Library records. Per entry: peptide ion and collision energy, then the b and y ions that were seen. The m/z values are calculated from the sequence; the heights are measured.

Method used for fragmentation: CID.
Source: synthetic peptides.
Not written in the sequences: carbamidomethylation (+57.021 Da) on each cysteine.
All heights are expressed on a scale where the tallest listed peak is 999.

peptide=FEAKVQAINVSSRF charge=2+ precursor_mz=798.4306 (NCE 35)
277.118 66 b2
322.187 15 y2
348.155 77 b3
409.219 47 y3
444.253 5 b8++
447.246 9 y8++
476.250 108 b4
496.251 223 y4
511.275 6 y9++
560.809 32 y10++
575.319 305 b5
594.325 19 b11++
595.320 120 y5
624.857 143 y11++
637.841 12 b12++
660.375 530 y12++
703.377 133 b6
709.363 406 y6
715.891 999 b13++
724.896 219 y13++
774.414 126 b7
822.447 255 y7
887.499 170 b8
893.484 393 y8
1001.541 39 b9
1021.543 794 y9
1100.610 114 b10
1120.611 644 y10
1187.642 38 b11
1248.706 30 y11
1274.674 10 b12
1319.743 31 y12
1448.786 2 y13

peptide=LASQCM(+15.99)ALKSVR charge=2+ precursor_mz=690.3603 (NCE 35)
272.160 45 b3
274.187 80 y2
337.221 10 y6++
361.219 563 y3
400.219 74 b4
489.314 420 y4
490.754 98 y8++
510.254 56 b9++
553.770 23 b10++
554.784 148 y9++
560.250 122 b5
598.300 999 y10++
602.398 278 y5
603.305 166 b11++
633.818 515 y11++
673.436 881 y6
707.285 29 b6
778.322 65 b7
820.471 157 y7
891.406 142 b8
980.502 350 y8
1019.501 104 b9
1106.533 89 b10
1108.560 66 y9
1195.592 113 y10
1205.602 251 b11

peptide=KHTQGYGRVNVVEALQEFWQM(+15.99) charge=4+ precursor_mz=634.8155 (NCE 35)
184.108 1 b3++
184.768 3 b5+++
239.122 1 b6+++
248.137 1 b4++
258.129 19 b7+++
266.161 3 b2
294.112 87 y2
310.163 2 b8+++
343.186 1 b9+++
358.180 1 b6++
367.209 3 b3
381.200 1 b10+++
414.223 14 b11+++
447.246 32 b12+++
464.741 8 b8++
480.191 140 y3
490.260 134 b13+++
495.267 13 b4
513.939 662 b14+++
514.275 662 b9++
551.634 438 b15+++
571.297 34 b10++
620.831 87 b11++
627.260 150 y4
670.365 98 b12++
686.357 317 b18+++
715.352 16 b6
734.886 280 b13++
748.383 526 b19+++
756.302 223 y5
770.405 999 b14++
803.387 34 y20+++
826.947 540 b15++
882.941 15 y14++
884.361 255 y6
890.976 172 b16++
911.451 6 y15++
928.475 2 b8
955.498 175 b17++
992.983 2 y16++
997.445 15 y7
1021.494 12 y17++
1027.543 6 b9
1029.032 169 b18++
1068.482 7 y8
1085.523 2 y18++
1122.071 13 b19++
1136.047 1 y19++
1141.586 5 b10
1197.525 5 y9
1204.576 1 y20++

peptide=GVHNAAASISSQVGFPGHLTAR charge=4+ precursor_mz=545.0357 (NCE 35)
157.097 1 b2
174.106 1 y3++
175.119 4 y1
240.122 2 b5++
246.156 3 y2
251.145 1 y7+++
275.640 11 b6++
294.156 3 b3
299.177 5 y5++
300.168 2 y8+++
311.159 10 b7++
319.175 6 y9+++
327.688 12 y6++
347.204 3 y3
354.675 49 b8++
376.214 158 y7++
394.884 33 y11+++
408.199 5 b4
411.217 120 b9++
423.895 53 y12+++
449.748 193 y8++
454.733 117 b10++
460.288 11 y4
478.259 999 y9++
479.236 847 b5
490.600 70 y14+++
498.249 40 b11++
519.611 87 y15+++
527.793 396 y10++
550.273 14 b6
562.278 175 b12++
573.285 3 b18+++
590.648 52 y18+++
591.823 256 y11++
611.812 729 b13++
621.310 53 b7
635.339 407 y12++
640.323 119 b14++
644.662 11 b20+++
654.368 14 y6
668.341 10 b21+++
674.349 7 y20+++
678.855 986 y13++
707.371 4 y21+++
708.342 104 b8
713.857 50 b15++
735.397 72 y14++
751.421 24 y7
762.384 6 b16++
778.913 39 y15++
814.431 24 y16++
821.426 58 b9
859.424 1 b18++
885.468 1 y18++
898.489 2 y8
908.458 27 b10
942.490 2 y19++
955.511 5 y9
966.490 1 b20++
995.490 3 b11
1054.579 1 y10
1060.553 1 y21++
1123.549 3 b12
1182.638 1 y11

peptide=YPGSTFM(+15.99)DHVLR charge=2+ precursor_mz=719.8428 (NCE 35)
261.123 45 b2
288.203 84 y2
318.145 45 b3
387.271 131 y3
393.700 23 y6++
405.177 71 b4
467.234 38 y7++
506.225 45 b5
517.758 94 y8++
524.330 811 y4
526.711 23 b9++
561.274 194 y9++
576.245 40 b10++
589.785 706 y10++
638.311 999 y11++
639.357 185 y5
653.293 188 b6
786.393 174 y6
800.328 54 b7
915.355 455 b8
933.461 224 y7
1034.509 193 y8
1052.414 49 b9
1121.541 79 y9
1151.483 108 b10
1178.562 350 y10
1264.567 176 b11
1275.615 34 y11

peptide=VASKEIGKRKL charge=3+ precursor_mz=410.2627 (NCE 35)
132.102 2 y1
171.113 61 b2
208.653 1 y3++
258.145 3 b3
260.197 5 y2
272.700 3 y4++
301.211 19 y5++
314.687 1 b6++
343.198 1 b7++
357.753 148 y6++
386.240 11 b4
416.298 10 y3
422.274 12 y7++
485.296 3 b9++
486.322 27 y8++
515.282 44 b5
529.838 999 y9++
544.393 6 y4
549.343 41 b10++
565.356 699 y10++
601.414 17 y5
628.366 2 b6
685.388 1 b7
714.498 10 y6
813.483 1 b8
843.541 7 y7
971.636 1 y8

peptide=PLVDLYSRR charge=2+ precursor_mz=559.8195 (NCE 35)
175.119 198 y1
211.144 341 b2
291.161 15 y4++
310.213 104 b3
331.220 34 y2
347.703 999 y5++
405.217 114 y6++
418.252 85 y3
425.239 832 b4
454.751 294 y7++
472.764 40 b8++
511.293 151 y8++
538.324 338 b5
581.315 114 y4
694.399 859 y5
701.387 43 b6
788.419 17 b7
809.426 108 y6
908.495 81 y7
944.520 377 b8
1021.579 16 y8

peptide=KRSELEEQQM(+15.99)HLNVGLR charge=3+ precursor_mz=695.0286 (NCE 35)
251.143 27 b4++
285.203 34 b2
288.203 79 y2
307.685 25 b5++
336.214 16 y6++
345.224 268 y3
372.206 33 b6++
372.235 33 b3
404.743 344 y7++
436.727 62 b7++
444.293 203 y4
478.261 133 y8++
500.757 165 b8++
501.278 350 b4
542.290 153 y9++
558.336 888 y5
564.786 330 b9++
606.319 412 y10++
614.362 112 b5
638.304 237 b10++
670.841 297 y11++
671.420 999 y6
706.833 178 b11++
735.362 101 y12++
743.405 490 b6
763.375 451 b12++
791.904 195 y13++
808.479 764 y7
820.396 332 b13++
856.425 135 y14++
869.931 428 b14++
872.447 542 b7
898.441 263 b15++
899.941 380 y15++
954.983 571 b16++
955.514 571 y8
977.992 313 y16++
1000.506 220 b8
1083.573 109 y9
1128.564 129 b9
1211.631 91 y10
1275.600 44 b10
1340.674 7 y11

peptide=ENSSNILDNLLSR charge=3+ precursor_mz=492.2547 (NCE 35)
175.119 22 y1
188.121 5 y3++
244.093 40 b2
244.663 40 y4++
262.151 38 y2
301.685 80 y5++
331.125 10 b3
359.198 117 y6++
375.235 999 y3
415.740 228 y7++
418.157 11 b4
472.282 139 y8++
488.319 18 y4
529.304 59 y9++
532.200 103 b5
572.820 57 y10++
602.362 91 y5
616.336 124 y11++
645.284 259 b6
673.357 9 y12++
717.389 210 y6
758.368 26 b7
830.473 42 y7
873.395 30 b8
987.438 106 b9
1100.522 3 b10

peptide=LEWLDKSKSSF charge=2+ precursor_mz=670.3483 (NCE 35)
243.134 108 b2
253.118 67 y2
278.142 6 y5++
340.150 37 y3
342.190 15 y6++
393.213 10 b6++
399.703 15 y7++
429.213 269 b3
436.729 5 b7++
468.245 79 y4
500.777 16 b8++
542.297 98 b4
544.293 91 b9++
549.285 887 y9++
555.277 213 y5
587.809 999 b10++
613.806 771 y10++
657.324 88 b5
683.372 273 y6
785.419 43 b6
798.399 450 y7
872.451 78 b7
911.483 280 y8
1000.546 162 b8
1087.578 40 b9
1097.563 232 y9
1174.610 111 b10
1226.605 49 y10

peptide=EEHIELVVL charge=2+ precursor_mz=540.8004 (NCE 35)
231.170 224 y2
255.121 1 b4++
259.092 2 b2
330.239 22 y3
376.185 4 b6++
396.151 4 b3
411.758 17 y7++
425.719 104 b7++
443.323 10 y4
475.253 999 b8++
476.279 19 y8++
509.235 24 b4
572.365 3 y5
638.278 15 b5
685.449 1 y6
751.362 60 b6
822.508 7 y7
850.430 642 b7
949.499 300 b8

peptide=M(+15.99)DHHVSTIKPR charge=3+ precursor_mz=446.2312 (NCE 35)
175.119 43 y1
200.568 36 b3++
200.637 36 y3++
257.179 110 y4++
263.070 140 b2
269.097 53 b4++
272.172 409 y2
307.703 237 y5++
318.632 200 b5++
351.219 426 y6++
362.148 287 b6++
400.129 868 b3
400.267 868 y3
400.753 868 y7++
469.213 839 b8++
469.283 839 y8++
513.351 333 y4
533.261 29 b9++
537.187 354 b4
537.812 999 y9++
581.787 14 b10++
595.325 227 y10++
614.398 375 y5
636.256 185 b5
701.430 367 y6
723.288 53 b6
800.499 61 y7
824.336 46 b7
937.420 59 b8
937.558 59 y8
1065.515 2 b9

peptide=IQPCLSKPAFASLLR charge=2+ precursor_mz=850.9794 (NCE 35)
242.150 3 b2
288.203 2 y2
339.203 1 b3
389.235 1 y7++
401.287 1 y3
414.226 1 b7++
437.761 1 y8++
488.319 5 y4
498.271 1 b9++
499.233 1 b4
545.324 1 y10++
559.356 6 y5
601.866 2 y11++
607.324 1 b11++
612.317 9 b5
681.882 9 y12++
699.349 8 b6
706.425 5 y6
707.382 3 b13++
730.408 999 y13++
763.924 4 b14++
777.462 6 y7
794.437 10 y14++
827.444 11 b7
874.515 140 y8
924.497 1 b8
995.534 2 b9
1002.609 24 y9
1089.641 54 y10
1142.603 2 b10
1202.726 19 y11
1213.640 3 b11
1300.672 2 b12
1362.756 4 y12
1413.756 1 b13
1459.809 77 y13
1526.840 5 b14
1587.868 1 y14

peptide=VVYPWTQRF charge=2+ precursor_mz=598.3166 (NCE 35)
199.144 88 b2
276.150 1 y4++
322.187 17 y2
362.207 156 b3
369.190 12 y5++
417.716 186 y6++
450.246 19 y3
459.260 6 b4
499.248 999 y7++
515.777 83 b8++
548.782 14 y8++
551.294 28 y4
645.340 8 b5
737.373 22 y5
746.387 9 b6
834.426 683 y6
874.446 8 b7
997.489 224 y7
1030.547 5 b8
1096.557 2 y8